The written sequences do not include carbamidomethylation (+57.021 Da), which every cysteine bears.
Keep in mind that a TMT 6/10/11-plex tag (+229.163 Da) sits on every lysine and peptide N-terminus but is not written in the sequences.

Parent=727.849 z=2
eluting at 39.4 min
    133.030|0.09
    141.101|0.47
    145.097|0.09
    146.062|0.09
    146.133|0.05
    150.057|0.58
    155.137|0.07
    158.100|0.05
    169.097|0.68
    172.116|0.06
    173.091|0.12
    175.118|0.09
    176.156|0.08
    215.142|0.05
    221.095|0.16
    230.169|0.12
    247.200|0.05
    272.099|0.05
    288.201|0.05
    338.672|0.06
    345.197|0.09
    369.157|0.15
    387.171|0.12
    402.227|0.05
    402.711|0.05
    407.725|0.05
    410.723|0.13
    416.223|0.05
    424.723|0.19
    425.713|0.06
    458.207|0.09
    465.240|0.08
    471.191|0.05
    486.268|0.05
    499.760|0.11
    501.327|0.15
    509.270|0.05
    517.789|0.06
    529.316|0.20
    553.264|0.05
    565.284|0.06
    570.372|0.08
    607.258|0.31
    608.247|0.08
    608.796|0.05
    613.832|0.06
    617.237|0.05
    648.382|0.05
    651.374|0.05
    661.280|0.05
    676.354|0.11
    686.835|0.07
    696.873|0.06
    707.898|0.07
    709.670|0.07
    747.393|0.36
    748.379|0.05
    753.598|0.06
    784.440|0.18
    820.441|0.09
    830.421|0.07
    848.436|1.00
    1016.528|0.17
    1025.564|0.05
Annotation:
y1 +M 150.057
y2 +A 221.095
y6 607.258
b1 +D 345.197
b3 +AI 529.316
b4 +M(ox) 676.354
b5 +A 747.393
b6 +T 848.436
b8 +PA 1016.528
b6-CH4SO 784.440
b6-H2O 830.421
a3 501.327
a6 820.441
int(PAMS) 387.171
int(PAMSA) 458.207
whole tag 230.169
Assignment: DAIM(ox)ATPAMSAM (prob. 0.99)
Modified residues: oxidation on M4
Theoretical neutral mass: 1453.6818 Da
Backbone bonds with an ion: 8 of 11
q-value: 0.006
Neutral mass: 1453.683 Da
Specificity: one end was not made by the enzyme
Order not fixed by the main ion series: A2-I3, P7-A8, M9-S10

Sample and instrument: Sample details: organism: Haematococcus pluvialis; material: extracellular vesicles from culture medium; treatment: high light (350 µmol/m2/s) and sodium acetate (45 mM) stress; extract: exosome protein extraction kit, tryptic peptides; method: TMT labelling, HPLC fractionation, LC-MS/MS. Protein digestion was performed with trypsin.